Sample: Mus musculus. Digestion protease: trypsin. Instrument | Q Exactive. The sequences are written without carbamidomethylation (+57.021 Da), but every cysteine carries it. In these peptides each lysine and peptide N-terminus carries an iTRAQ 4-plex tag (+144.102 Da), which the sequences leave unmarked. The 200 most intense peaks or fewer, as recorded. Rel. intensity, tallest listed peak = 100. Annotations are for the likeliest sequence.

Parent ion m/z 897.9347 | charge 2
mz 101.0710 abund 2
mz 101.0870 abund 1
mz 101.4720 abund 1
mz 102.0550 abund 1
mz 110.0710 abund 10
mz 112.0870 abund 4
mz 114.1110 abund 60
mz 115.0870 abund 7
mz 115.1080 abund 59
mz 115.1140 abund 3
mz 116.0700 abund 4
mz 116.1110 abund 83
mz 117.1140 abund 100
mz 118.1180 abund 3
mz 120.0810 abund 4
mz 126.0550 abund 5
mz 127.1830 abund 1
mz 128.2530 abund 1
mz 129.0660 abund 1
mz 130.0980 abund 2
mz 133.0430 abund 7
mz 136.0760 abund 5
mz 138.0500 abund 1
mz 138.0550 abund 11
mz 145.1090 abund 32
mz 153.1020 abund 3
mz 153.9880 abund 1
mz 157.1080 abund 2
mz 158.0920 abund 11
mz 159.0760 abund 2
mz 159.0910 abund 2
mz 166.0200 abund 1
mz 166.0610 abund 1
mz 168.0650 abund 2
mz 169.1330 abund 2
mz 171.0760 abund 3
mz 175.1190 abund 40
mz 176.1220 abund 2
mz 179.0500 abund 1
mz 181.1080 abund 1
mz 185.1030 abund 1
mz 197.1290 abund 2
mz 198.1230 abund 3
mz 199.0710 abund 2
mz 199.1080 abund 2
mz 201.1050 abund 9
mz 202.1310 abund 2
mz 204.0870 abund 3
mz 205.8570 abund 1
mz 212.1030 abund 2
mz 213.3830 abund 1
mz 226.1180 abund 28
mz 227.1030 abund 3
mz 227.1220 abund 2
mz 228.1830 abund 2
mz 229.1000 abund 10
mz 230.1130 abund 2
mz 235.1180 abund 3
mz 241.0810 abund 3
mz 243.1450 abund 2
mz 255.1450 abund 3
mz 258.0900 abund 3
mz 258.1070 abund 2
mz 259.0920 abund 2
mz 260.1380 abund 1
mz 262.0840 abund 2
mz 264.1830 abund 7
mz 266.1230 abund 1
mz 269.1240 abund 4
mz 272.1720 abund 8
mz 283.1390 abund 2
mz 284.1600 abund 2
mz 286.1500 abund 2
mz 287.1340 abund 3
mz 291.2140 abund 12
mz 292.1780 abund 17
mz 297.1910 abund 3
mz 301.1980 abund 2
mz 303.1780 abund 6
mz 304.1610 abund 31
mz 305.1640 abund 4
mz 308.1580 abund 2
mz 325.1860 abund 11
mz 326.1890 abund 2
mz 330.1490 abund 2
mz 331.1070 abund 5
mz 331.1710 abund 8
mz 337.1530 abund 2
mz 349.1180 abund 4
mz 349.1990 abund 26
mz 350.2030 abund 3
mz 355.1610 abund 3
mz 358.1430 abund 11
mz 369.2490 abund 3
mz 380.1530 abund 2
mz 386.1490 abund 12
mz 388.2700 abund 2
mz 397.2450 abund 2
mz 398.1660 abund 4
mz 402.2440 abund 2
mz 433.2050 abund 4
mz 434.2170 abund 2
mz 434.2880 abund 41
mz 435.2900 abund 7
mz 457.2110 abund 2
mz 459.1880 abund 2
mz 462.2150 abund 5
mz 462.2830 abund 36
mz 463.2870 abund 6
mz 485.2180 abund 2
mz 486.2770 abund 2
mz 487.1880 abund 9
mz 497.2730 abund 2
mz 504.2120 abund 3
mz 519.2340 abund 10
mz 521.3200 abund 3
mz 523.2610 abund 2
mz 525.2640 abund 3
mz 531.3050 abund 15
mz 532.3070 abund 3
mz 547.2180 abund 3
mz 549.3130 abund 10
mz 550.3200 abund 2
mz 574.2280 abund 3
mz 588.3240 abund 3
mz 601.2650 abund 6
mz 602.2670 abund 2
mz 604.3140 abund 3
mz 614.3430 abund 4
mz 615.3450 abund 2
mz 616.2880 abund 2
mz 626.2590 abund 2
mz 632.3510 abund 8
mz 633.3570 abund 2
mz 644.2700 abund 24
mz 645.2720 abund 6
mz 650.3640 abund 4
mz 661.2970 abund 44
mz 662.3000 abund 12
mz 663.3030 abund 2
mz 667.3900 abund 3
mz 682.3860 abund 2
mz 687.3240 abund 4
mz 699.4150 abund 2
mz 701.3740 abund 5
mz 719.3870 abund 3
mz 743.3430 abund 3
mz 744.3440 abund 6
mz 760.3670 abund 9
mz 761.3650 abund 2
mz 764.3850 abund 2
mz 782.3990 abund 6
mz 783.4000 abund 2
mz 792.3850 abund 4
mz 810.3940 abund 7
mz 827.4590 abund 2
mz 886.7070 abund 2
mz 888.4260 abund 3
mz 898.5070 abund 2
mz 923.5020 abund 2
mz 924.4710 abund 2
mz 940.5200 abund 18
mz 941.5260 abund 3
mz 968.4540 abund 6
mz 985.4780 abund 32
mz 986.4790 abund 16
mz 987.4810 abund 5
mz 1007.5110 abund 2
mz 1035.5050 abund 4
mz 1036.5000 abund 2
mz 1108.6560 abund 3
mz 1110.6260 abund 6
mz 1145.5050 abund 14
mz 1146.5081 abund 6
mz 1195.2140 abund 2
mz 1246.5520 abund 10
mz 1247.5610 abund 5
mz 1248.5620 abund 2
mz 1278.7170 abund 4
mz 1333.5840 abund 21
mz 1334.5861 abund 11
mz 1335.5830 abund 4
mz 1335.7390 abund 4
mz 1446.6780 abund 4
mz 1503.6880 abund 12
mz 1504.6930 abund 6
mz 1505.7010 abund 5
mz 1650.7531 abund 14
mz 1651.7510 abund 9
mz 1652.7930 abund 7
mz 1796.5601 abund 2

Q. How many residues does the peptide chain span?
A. It contains 14 residues.

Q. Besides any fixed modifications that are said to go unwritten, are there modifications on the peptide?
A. No.

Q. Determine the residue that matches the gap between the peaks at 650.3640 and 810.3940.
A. Gap of 160.0300 observed, consistent with residue mass 160.0306 for cysteine (C) with carbamidomethylation.

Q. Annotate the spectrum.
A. 175.1190 = y1, 304.1610 = y2, 433.2050 = y3, 661.2970 = y5, 760.3670 = y6, 888.4260 = y7, 985.4780 = y8, 1145.5050 = y9, 1246.5520 = y10, 1333.5840 = y11, 1446.6780 = y12, 1503.6880 = y13, 292.1780 = b1, 349.1990 = b2, 462.2830 = b3, 549.3130 = b4, 650.3640 = b5, 810.3940 = b6, 1035.5050 = b8, 157.1080 = y1-H2O, 158.0920 = y1-NH3, 286.1500 = y2-H2O, 287.1340 = y2-NH3, 547.2180 = y4-NH3, 644.2700 = y5-NH3, 743.3430 = y6-NH3, 968.4540 = y8-NH3, 531.3050 = b4-H2O, 632.3510 = b5-H2O, 792.3850 = b6-H2O, 264.1830 = a1, 434.2880 = a3, 521.3200 = a4, 782.3990 = a6, 1007.5110 = a8, 169.1330 = int(VP-CO), 197.1290 = int(VP), 198.1230 = int(PQ-CO), 201.1050 = int(PM-CO), 226.1180 = int(PQ), 229.1000 = int(PM), 241.0810 = int(EE-H2O), 258.0900 = int(CP), 259.0920 = int(EE), 262.0840 = int(TC), 325.1860 = int(PQV), 331.1070 = int(STC-H2O), 349.1180 = int(STC), 358.1430 = int(PME), 386.1490 = int(CPQ), 457.2110 = int(VPME), 485.2180 = int(CPQV), 487.1880 = int(PMEE), 101.0710 = Q immonium, 102.0550 = E immonium, 112.0870 = R-NH3 immonium, 120.0810 = F immonium, 133.0430 = C(cam) immonium, 145.1090 = tag ion, 114.1110 = tag reporter, 115.1080 = tag reporter, 115.1140 = tag reporter, 116.1110 = tag reporter, 117.1140 = tag reporter, 118.1180 = tag reporter isotope, 176.1220 = y1 isotope, 227.1220 = int(PQ) isotope, 305.1640 = y2 isotope, 326.1890 = int(PQV) isotope, 350.2030 = b2 isotope, 435.2900 = a3 isotope, 463.2870 = b3 isotope, 532.3070 = b4-H2O isotope, 550.3200 = b4 isotope, 633.3570 = b5-H2O isotope, 645.2720 = y5-NH3 isotope, 662.3000 = y5 isotope, 663.3030 = y5 2nd isotope, 761.3650 = y6 isotope, 783.4000 = a6 isotope, 986.4790 = y8 isotope, 987.4810 = y8 2nd isotope, 1036.5000 = b8 isotope, 1146.5081 = y9 isotope, 1247.5610 = y10 isotope, 1248.5620 = y10 2nd isotope, 1334.5861 = y11 isotope, 1335.5830 = y11 2nd isotope, 1504.6930 = y13 isotope, 1505.7010 = y13 2nd isotope

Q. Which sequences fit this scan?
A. FGISTCPQVPMEER (near certain)

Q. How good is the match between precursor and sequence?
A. We calculate m/z 897.9354, so the error is -0.8 ppm.

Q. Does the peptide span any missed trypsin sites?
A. Missed cleavages: none.

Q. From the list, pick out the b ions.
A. b1, b2, b3, b4, b5, b6 and b8.